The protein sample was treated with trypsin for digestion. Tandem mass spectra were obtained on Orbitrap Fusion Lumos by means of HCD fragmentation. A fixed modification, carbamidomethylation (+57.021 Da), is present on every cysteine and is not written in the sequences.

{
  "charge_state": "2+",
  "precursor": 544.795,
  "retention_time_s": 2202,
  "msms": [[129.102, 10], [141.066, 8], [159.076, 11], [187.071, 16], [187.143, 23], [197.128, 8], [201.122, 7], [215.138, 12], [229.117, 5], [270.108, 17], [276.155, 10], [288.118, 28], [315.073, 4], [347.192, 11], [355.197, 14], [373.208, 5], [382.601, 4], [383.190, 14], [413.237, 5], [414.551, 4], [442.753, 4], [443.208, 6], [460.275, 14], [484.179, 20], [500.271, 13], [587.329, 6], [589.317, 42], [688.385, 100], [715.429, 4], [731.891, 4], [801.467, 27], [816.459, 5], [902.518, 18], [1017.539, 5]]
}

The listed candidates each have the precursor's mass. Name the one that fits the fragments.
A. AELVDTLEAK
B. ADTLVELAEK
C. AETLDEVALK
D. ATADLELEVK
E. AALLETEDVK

Best fit: B
For the b and y ions, the match counts are 4 for A, 11 for B, 1 for C, 1 for D and 1 for E.

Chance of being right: 99%
Annotation: 688.385 y6 | 589.317 y5 | 288.118 b3 | 801.467 y7 | 187.143 TL-CO internal | 902.518 y8 | 270.108 b3-H2O | 187.071 b2 | 383.190 b4-H2O | 460.275 y4 | 500.271 b5 | 215.138 TL internal | 159.076 a2 | 347.192 y3 | 276.155 y2 | 129.102 y1-H2O | 197.128 TL-H2O internal | 201.122 VE-CO internal | 229.117 VE internal | 1017.539 y9 | 413.237 VELA internal | 442.753 y8-H2O 2+